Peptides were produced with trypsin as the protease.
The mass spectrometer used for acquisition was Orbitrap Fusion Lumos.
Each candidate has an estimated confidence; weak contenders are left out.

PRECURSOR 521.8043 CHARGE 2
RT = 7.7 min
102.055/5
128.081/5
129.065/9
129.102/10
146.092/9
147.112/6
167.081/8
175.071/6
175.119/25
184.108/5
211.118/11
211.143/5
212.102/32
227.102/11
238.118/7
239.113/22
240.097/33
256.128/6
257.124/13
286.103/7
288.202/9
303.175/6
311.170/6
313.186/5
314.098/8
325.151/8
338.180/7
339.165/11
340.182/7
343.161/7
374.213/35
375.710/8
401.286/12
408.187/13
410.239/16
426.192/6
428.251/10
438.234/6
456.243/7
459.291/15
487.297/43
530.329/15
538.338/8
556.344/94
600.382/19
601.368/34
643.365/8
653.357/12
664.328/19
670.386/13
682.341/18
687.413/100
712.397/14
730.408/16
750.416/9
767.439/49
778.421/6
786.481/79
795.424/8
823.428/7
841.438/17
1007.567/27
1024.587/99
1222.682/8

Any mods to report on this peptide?
No reportable modification.

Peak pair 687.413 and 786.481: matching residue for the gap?
Measured gap 99.068 versus residue mass 99.068: a match to valine (V).

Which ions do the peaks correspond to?
175.12: y1 +R, 303.18: y2 +Q, 374.21: y3 +A, 487.30: y4 +L, 600.38: y5 +L, 687.41: y6 +S, 786.48: y7 +V, 257.12: b2 +QQ, 670.39: y6-NH3, 239.11: b2-H2O, 240.10: b2-NH3, 338.18: b3-H2O, 339.17: b3-NH3, 313.19: int(LAQ), 428.25: int(QVSL)

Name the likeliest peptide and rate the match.
QQVSLLAQR (firm)

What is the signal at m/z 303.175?
m/z 303.175, ion y2, the last 2 residues (QR), charge 1+.

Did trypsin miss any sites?
None were missed.

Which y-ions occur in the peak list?
y1, y2, y3, y4, y5, y6 and y7.

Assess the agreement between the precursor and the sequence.
The calculated m/z equals 521.8038; accordingly, the error equals +0.9 ppm.